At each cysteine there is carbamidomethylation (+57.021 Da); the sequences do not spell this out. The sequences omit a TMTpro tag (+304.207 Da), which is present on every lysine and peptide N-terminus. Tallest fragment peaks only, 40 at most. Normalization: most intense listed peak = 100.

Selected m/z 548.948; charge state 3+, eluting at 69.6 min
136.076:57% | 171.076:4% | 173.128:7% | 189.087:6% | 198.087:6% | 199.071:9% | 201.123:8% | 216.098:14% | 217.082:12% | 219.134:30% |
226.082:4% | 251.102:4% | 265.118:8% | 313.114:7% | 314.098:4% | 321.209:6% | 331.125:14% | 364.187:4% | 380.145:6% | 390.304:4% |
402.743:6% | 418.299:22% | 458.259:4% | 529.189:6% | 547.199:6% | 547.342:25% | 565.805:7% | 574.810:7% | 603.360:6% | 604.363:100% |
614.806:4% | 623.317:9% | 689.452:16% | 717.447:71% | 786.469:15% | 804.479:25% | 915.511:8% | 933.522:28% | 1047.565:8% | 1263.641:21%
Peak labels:
ion	m/z
y2	219.134
b1	418.299
b2	547.342
b3	604.363
b4	717.447
b5	804.479
b6	933.522
b7	1047.565
b9	1263.641
y2-18	201.123
y3-18	364.187
b5-18	786.469
b6-18	915.511
a1	390.304
a4	689.452
internal-SE-28	189.087
internal-NT-18	198.087
internal-SE-18	199.071
internal-NT	216.098
internal-SE	217.082
internal-YT	265.118
internal-SEN-18	313.114
internal-SEN	331.125
internal-TDY	380.145
Imm-Y	136.076
Peptide candidates:
- LEGLSENTDYTV - 99%
Modified residues: only the fixed ones
Explained intensity: 86%
Cleavages seen: 9 of 11
From protein: Tenascin-R (Tnr, Q8BYI9)
Position in protein: 1096-1107
Species: Mus musculus
Measured neutral mass: 1643.822 Da
Cleavage: one end was not made by the enzyme
Stretches of unproven order: T8-D9, T11-V12

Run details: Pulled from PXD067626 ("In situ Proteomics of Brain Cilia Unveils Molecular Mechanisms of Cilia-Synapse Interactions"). The sample was sourced from Mus musculus. Conditions of this sample: extract: streptavidin-enriched biotinylated proteins; fraction: fraction 2. Proteins were cut into peptides with trypsin. Fragmentation type: HCD.